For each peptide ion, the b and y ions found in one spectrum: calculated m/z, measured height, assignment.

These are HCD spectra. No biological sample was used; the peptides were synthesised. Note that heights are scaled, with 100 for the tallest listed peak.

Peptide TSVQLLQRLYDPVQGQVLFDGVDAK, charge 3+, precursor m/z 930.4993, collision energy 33
<peaks>
1317.72 ... 100 = b11
864.45 ... 59 = y8
489.27 ... 52 = y5
751.36 ... 51 = y7
1148.59 ... 46 = y11
604.29 ... 29 = y6
963.51 ... 28 = y9
963.53 ... 28 = b17++
218.15 ... 25 = y2
1202.69 ... 23 = b10
333.18 ... 22 = y3
1276.65 ... 21 = y12
147.11 ... 20 = y1
1513.84 ... 20 = b13
1472.77 ... 18 = y14
416.21 ... 18 = b4
926.54 ... 16 = b8
189.09 ... 14 = b2
1039.63 ... 14 = b9
1187.64 ... 11 = y21++
1074.56 ... 10 = y19++
1131.10 ... 10 = y20++
463.77 ... 10 = b8++
529.30 ... 9 = b5
736.89 ... 8 = y14++
659.36 ... 8 = b11++
1091.57 ... 6 = y10
707.89 ... 4 = b12++
</peaks>

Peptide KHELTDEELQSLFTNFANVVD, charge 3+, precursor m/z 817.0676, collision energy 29
<peaks>
1059.51 ... 100 = b18++
233.11 ... 96 = y2
1109.04 ... 89 = b19++
966.97 ... 86 = b16++
893.44 ... 80 = b15++
1002.49 ... 56 = b17++
655.81 ... 44 = b11++
712.36 ... 35 = b12++
1095.53 ... 29 = b9
785.89 ... 29 = b13++
836.41 ... 28 = b14++
548.27 ... 27 = b9++
612.30 ... 25 = b10++
134.04 ... 21 = y1
724.36 ... 20 = b6
853.41 ... 15 = b7
609.34 ... 10 = b5
</peaks>

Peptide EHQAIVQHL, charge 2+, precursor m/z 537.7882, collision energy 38
<peaks>
269.16 ... 100 = y2
267.11 ... 96 = b2
395.17 ... 36 = b3
466.20 ... 26 = b4
579.29 ... 20 = b5
678.36 ... 17 = b6
496.29 ... 15 = y4
397.22 ... 11 = y3
680.41 ... 11 = y6
609.37 ... 6 = y5
473.27 ... 4 = y8++
808.47 ... 4 = y7
806.42 ... 3 = b7
472.24 ... 2 = b8++
132.10 ... 1 = y1
</peaks>

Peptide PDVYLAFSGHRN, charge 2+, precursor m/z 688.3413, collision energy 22
<peaks>
788.38 ... 100 = y7
717.34 ... 78 = y6
582.30 ... 67 = y10++
312.16 ... 64 = b3
622.31 ... 61 = b11++
588.30 ... 49 = b5
570.27 ... 48 = y5
901.46 ... 47 = y8
659.34 ... 45 = b6
475.22 ... 40 = b4
213.09 ... 36 = b2
1064.53 ... 36 = y9
483.24 ... 34 = y4
289.16 ... 19 = y2
133.06 ... 17 = y1
806.41 ... 16 = b7
639.81 ... 16 = y11++
426.22 ... 11 = y3
893.44 ... 9 = b8
1087.52 ... 9 = b10
532.77 ... 9 = y9++
1163.60 ... 7 = y10
1278.62 ... 3 = y11
950.46 ... 3 = b9
</peaks>

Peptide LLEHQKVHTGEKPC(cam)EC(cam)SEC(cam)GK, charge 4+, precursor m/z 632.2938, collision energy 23
<peaks>
767.33 ... 100 = y19+++
724.32 ... 50 = y18+++
771.31 ... 48 = y13++
493.28 ... 39 = b4
493.28 ... 39 = b8++
227.18 ... 24 = b2
839.83 ... 22 = y14++
720.78 ... 19 = y12++
678.63 ... 17 = y17+++
560.23 ... 16 = y14+++
805.03 ... 15 = y20+++
424.75 ... 11 = b7++
543.81 ... 9 = b9++
364.16 ... 9 = y3
</peaks>

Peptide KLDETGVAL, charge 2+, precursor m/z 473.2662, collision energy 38
<peaks>
132.10 ... 100 = y1
203.14 ... 51 = y2
644.33 ... 25 = b6
743.39 ... 15 = b7
357.21 ... 11 = b3
486.26 ... 6 = b4
587.30 ... 4 = b5
242.19 ... 3 = b2
814.43 ... 3 = b8
302.21 ... 1 = y3
</peaks>

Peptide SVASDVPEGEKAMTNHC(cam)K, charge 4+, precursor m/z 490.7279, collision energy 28
<peaks>
701.32 ... 100 = y12++
701.83 ... 68 = b14++
187.11 ... 26 = b2
467.88 ... 26 = y12+++
808.36 ... 15 = y14++
345.18 ... 12 = b4
750.85 ... 9 = y13++
652.79 ... 9 = y11++
588.27 ... 8 = y10++
851.88 ... 7 = y15++
861.37 ... 4 = y7
307.14 ... 4 = y2
258.14 ... 3 = b3
500.90 ... 3 = y13+++
790.33 ... 3 = y6
659.29 ... 3 = y5
147.11 ... 2 = y1
989.47 ... 2 = y8
444.20 ... 2 = y3
460.20 ... 2 = b5
591.93 ... 1 = y16+++
1175.53 ... 1 = y10
558.25 ... 1 = y4
568.26 ... 1 = y15+++
</peaks>

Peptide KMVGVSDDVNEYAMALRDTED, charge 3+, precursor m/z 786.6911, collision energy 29
<peaks>
950.42 ... 100 = y8
819.38 ... 88 = y7
1021.46 ... 86 = y9
748.35 ... 61 = y6
1174.54 ... 52 = b11
635.26 ... 44 = y5
832.39 ... 43 = b8
931.46 ... 42 = b9
515.30 ... 34 = b5
1045.50 ... 31 = b10
587.77 ... 30 = b11++
1184.53 ... 23 = y10
134.04 ... 22 = y1
318.14 ... 15 = y5++
359.21 ... 13 = b3
1048.49 ... 12 = b19++
523.25 ... 11 = b10++
263.09 ... 8 = y2
</peaks>

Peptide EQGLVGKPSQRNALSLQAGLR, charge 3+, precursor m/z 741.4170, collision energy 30
<peaks>
848.48 ... 100 = y16++
755.93 ... 73 = y14++
898.02 ... 56 = y17++
983.07 ... 37 = y19++
315.13 ... 12 = b3
819.97 ... 10 = y15++
258.11 ... 9 = b2
428.21 ... 8 = b4
954.56 ... 7 = y18++
744.44 ... 5 = y7
527.28 ... 4 = b5
839.97 ... 4 = b16++
857.52 ... 2 = y8
663.88 ... 2 = y12++
175.12 ... 2 = y1
416.26 ... 2 = y4
</peaks>

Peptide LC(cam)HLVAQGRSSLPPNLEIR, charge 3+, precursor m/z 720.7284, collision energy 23
<peaks>
818.96 ... 100 = y15++
944.03 ... 100 = y17++
875.50 ... 79 = y16++
661.85 ... 67 = b12++
769.43 ... 57 = y14++
411.18 ... 54 = b3
419.74 ... 49 = y7++
838.48 ... 41 = y7
623.33 ... 31 = b5
274.12 ... 17 = b2
524.26 ... 12 = b4
175.12 ... 12 = y1
605.31 ... 11 = b11++
288.20 ... 9 = y2
</peaks>

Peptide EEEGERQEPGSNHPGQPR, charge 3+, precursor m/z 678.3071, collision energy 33
<peaks>
554.30 ... 100 = y5
523.76 ... 30 = y10++
987.40 ... 18 = b8
740.31 ... 18 = b13++
1342.55 ... 16 = b12
887.91 ... 14 = y16++
277.66 ... 11 = y5++
346.19 ... 8 = y6++
823.39 ... 8 = y15++
691.36 ... 8 = y6
457.25 ... 7 = y4
272.17 ... 6 = y2
1046.51 ... 4 = y10
259.09 ... 4 = b2
805.41 ... 4 = y7
403.21 ... 3 = y7++
730.36 ... 3 = y13++
881.37 ... 3 = b16++
858.36 ... 3 = b7
1228.51 ... 3 = b11
949.46 ... 3 = y9
952.44 ... 2 = y17++
446.72 ... 2 = y8++
1141.48 ... 2 = b10
1479.61 ... 2 = b13
475.23 ... 2 = y9++
892.44 ... 2 = y8
400.23 ... 1 = y3
614.76 ... 1 = b11++
671.78 ... 1 = b12++
175.12 ... 1 = y1
494.20 ... 1 = b8++
652.31 ... 1 = y12++
588.28 ... 1 = y11++
794.88 ... 1 = y14++
817.35 ... 1 = b15++
571.24 ... 1 = b10++
388.14 ... 1 = b3
788.83 ... 1 = b14++
929.90 ... 1 = b17++
542.73 ... 1 = b9++
</peaks>

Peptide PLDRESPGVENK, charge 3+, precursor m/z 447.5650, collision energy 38
<peaks>
147.11 ... 100 = y1
852.42 ... 92 = b8
261.16 ... 79 = y2
698.35 ... 47 = b6
622.32 ... 31 = y11++
546.29 ... 29 = y5
426.71 ... 26 = b8++
349.68 ... 22 = b6++
643.34 ... 21 = y6
131.08 ... 19 = y2++
951.49 ... 15 = b9
611.31 ... 13 = b5
211.14 ... 13 = b2
326.17 ... 12 = b3
</peaks>

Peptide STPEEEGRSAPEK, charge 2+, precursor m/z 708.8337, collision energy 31
<peaks>
614.79 ... 100 = y11++
1228.58 ... 11 = y11
373.21 ... 9 = y3
1044.46 ... 6 = b10
1002.49 ... 5 = y9
189.09 ... 5 = b2
665.32 ... 4 = y12++
873.44 ... 4 = y8
744.40 ... 4 = y7
147.11 ... 3 = y1
1131.53 ... 3 = y10
1270.55 ... 3 = b12
501.75 ... 2 = y9++
566.27 ... 1 = y10++
444.25 ... 1 = y4
276.16 ... 1 = y2
886.39 ... 1 = b8
531.28 ... 1 = y5
973.42 ... 1 = b9
415.18 ... 1 = b4
571.26 ... 1 = b11++
544.22 ... 1 = b5
635.78 ... 1 = b12++
673.27 ... 1 = b6
</peaks>